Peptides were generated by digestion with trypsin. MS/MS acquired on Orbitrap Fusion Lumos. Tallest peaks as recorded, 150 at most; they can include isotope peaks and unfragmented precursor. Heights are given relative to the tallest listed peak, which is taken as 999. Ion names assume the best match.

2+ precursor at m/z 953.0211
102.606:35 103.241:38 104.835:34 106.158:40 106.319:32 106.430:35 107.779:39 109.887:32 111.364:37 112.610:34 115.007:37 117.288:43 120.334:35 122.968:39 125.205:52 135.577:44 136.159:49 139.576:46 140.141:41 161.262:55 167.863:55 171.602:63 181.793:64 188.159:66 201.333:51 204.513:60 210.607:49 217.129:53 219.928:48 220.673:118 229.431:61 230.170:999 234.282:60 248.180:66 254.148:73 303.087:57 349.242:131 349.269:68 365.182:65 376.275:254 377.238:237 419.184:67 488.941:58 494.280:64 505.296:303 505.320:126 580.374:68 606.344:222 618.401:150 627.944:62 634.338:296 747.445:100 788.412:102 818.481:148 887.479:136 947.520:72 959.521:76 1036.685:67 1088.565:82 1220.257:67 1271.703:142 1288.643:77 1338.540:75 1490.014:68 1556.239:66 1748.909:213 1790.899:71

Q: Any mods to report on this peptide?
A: Yes, list a TMT 6/10/11-plex tag on the N-terminus and a TMT 6/10/11-plex tag on K13.

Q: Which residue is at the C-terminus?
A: Lysine [K].

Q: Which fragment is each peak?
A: y1 +K(+229.16) = 376.275, y2 +E = 505.320, y3 +L = 618.401, y4 +E = 747.445, y5 +A = 818.481, y6 +E = 947.520, y10 = 1271.703, b1 +(+229.16)-F = 377.238, b2 +Q = 505.296, b3 +E = 634.338, b5 +PG = 788.412, b6 +V = 887.479, a1 = 349.242, a3 = 606.344, internal PGV = 254.148, cleaved tag = 230.170

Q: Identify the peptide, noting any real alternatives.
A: (+229.16)-FQEPGVAEAELEK(+229.16)
Match confidence: 99%
Other candidates: none

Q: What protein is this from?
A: Bifunctional epoxide hydrolase 2 (Ephx2, P34914), residues 385 to 397.

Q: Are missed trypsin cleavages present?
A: Zero missed sites.

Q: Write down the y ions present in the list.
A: y1, y2, y3, y4, y5, y6 and y10.